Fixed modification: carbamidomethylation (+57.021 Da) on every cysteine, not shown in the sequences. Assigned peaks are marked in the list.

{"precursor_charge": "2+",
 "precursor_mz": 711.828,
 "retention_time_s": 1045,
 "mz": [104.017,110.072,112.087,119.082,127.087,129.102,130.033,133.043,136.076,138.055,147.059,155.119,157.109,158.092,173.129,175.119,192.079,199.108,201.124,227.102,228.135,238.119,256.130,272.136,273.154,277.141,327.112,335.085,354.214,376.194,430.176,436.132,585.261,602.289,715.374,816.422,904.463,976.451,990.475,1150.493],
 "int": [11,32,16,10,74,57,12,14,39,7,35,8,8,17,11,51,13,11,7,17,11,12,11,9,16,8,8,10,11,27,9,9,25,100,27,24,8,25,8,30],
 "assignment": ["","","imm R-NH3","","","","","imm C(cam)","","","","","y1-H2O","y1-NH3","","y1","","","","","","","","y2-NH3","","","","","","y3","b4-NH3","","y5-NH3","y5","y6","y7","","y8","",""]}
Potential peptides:
  GTKCCTLPESNR: firm
Elemental formula: C55H95N19O21S2; Monoisotopic mass: 1421.6391 Da; Explained intensity: 42%; Cleavages seen: 6 of 11; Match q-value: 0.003; Source protein: Albumin (ALB, A0A6I9IHM8); Position in protein: 457-468; Taxon: Vicugna pacos; Precursor neutral mass: 1421.641 Da; Specificity: one end was not made by the enzyme

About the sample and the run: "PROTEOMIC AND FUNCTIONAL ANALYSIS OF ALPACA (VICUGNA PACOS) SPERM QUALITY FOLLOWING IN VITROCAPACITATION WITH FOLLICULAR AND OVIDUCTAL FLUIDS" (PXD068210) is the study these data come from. organism=Vicugna pacos. The peptides result from digestion with trypsin. Instrument: Q Exactive; fragmentation: HCD.